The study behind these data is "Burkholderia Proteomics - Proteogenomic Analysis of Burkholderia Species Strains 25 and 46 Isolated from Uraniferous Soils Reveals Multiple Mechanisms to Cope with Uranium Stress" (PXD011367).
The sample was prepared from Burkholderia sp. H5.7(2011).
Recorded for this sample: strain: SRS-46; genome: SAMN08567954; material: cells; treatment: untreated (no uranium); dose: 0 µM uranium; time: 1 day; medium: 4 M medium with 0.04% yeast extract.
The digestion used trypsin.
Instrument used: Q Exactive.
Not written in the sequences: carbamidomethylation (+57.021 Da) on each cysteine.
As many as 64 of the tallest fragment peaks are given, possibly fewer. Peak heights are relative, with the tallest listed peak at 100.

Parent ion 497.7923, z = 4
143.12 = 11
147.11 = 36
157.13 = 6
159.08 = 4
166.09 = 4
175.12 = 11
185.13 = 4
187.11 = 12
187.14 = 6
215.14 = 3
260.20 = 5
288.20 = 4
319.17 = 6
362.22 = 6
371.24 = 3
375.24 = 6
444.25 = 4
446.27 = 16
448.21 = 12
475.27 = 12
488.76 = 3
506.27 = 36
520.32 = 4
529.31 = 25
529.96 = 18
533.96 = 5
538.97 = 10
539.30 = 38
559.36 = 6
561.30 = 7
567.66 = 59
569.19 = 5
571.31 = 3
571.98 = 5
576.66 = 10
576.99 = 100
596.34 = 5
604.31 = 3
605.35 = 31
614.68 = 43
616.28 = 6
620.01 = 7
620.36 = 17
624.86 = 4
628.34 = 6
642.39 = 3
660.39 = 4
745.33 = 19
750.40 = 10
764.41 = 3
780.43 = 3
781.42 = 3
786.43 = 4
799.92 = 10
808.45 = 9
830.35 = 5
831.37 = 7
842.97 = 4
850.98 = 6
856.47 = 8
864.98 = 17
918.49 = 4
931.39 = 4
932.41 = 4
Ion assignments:
ion	m/z
y(1)	147.11
a(2)	157.13
b(2)	185.13
y(3)^2+	187.14
y(2)	260.20
b(6)^2+	362.22
b(11)^3+	444.25
b(8)^2+	475.27
b(13)^3+	506.27
y(9)^2+	520.32
b(14)^3+	539.30
b(15)^3+	576.99
b(16)^3+	614.68
b(13)-17^2+	750.40
b(14)-17^2+	799.92
b(14)^2+	808.45
b(15)-17^2+	856.47
b(15)^2+	864.98
Match: LAERPRPEPQRGEVLLK
ID confidence: weak, 50%
Lower-ranked matches: LAERPRPEPQRGEVLIK, weak, 50%
The I/L forms fit the peaks equally well.
Precursor neutral mass: 1987.140 Da